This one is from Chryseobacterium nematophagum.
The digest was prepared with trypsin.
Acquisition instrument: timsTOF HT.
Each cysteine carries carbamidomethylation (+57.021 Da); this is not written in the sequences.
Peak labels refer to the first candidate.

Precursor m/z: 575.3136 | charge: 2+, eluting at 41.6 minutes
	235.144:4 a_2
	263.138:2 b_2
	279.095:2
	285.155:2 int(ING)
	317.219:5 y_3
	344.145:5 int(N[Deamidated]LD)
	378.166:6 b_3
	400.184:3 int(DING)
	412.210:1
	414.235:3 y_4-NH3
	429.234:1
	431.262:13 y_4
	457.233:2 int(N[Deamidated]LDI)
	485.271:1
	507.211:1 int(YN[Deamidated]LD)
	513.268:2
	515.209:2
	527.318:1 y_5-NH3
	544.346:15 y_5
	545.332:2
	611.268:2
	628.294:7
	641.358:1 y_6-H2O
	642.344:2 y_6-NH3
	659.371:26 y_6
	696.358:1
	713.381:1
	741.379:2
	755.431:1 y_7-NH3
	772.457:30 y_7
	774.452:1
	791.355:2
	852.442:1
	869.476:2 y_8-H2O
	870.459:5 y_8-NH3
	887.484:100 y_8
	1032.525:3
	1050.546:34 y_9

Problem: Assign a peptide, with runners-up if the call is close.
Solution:
#1 VYN[Deamidated]LDINGLK, probability 0.99

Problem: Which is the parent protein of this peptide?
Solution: T9SS C-terminal target domain-containing protein (D1632_11050, A0A3M7LD22), residues 48 to 57 (other genes whose proteins hold it: 1).